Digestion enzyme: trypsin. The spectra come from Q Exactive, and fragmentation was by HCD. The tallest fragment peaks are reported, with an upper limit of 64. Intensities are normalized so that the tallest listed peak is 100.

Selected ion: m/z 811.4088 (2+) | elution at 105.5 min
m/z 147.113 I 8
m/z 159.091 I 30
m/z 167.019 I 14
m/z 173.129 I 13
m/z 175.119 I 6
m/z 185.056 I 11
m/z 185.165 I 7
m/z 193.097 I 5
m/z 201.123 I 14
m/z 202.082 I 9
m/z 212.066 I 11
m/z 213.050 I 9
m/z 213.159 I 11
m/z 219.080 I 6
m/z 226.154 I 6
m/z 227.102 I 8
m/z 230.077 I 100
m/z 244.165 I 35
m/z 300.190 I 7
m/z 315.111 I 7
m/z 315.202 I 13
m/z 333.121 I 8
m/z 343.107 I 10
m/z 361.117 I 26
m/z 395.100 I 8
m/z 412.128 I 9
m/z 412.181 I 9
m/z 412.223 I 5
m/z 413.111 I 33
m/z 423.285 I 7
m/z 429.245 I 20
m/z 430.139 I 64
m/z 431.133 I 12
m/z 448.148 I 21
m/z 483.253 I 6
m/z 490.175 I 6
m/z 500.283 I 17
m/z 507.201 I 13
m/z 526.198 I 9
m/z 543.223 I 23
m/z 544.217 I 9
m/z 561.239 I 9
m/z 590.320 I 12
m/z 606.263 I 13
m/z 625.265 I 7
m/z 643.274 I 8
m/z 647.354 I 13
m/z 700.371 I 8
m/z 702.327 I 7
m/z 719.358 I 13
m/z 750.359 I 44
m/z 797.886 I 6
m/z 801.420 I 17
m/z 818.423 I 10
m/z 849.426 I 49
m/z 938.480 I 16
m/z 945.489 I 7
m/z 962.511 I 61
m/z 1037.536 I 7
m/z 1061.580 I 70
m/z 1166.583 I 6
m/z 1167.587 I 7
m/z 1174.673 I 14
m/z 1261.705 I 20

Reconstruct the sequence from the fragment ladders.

Precursor record: m/z 811.4088 | charge 2+ | neutral mass 1620.803 Da.

We read the y series from the C-terminus, starting from water plus a proton (19.018):
y1 147.113: +128.095 = K
y2 244.165: +97.052 = P
y3 315.202: +71.037 = A
y4 429.245: +114.043 = N
y5 500.283: +71.038 = A
y6 647.354: +147.071 = F
y7 750.359: +103.005 = C
y8 849.426: +99.067 = V
y9 962.511: +113.085 = L/I
y10 1061.580: +99.069 = V
y11 1174.673: +113.093 = L/I
y12 1261.705: +87.032 = S
From the last y ion to the whole peptide (MH+): 360.11 = an unresolved gap

For the b series, read from the N-terminus and start from a proton (1.007):
b2 230.077: +229.070 = a gap that fits D + N (order open)
b3 361.117: +131.040 = M
b4 448.148: +87.031 = S

Together the steps give <gap 229.070>MSLVLVCFANAPK, with each open stretch written as its mass. I and L are not distinguished.

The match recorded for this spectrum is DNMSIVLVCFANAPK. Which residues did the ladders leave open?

229.070: DN, 229.070 by calculation
Its calculated mass is 1620.800 Da, and the precursor gives 1620.803.

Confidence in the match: near certain
Annotated peaks:
147.113 y1
173.129 internal-SI-CO
185.165 internal-IV-CO
201.123 internal-SI
202.082 a2
212.066 b2-H2O
213.050 b2-NH3
213.159 internal-IV
219.080 internal-MS
226.154 y2-H2O
230.077 b2
244.165 y2
300.190 internal-SIV
315.202 y3
333.121 a3
343.107 b3-H2O
361.117 b3
429.245 y4
430.139 b4-H2O
448.148 b4
483.253 y5-NH3
500.283 y5
543.223 b5-H2O
643.274 b6-NH3
647.354 y6
750.359 y7
849.426 y8
945.489 y9-NH3
962.511 y9
1061.580 y10
1174.673 y11
1261.705 y12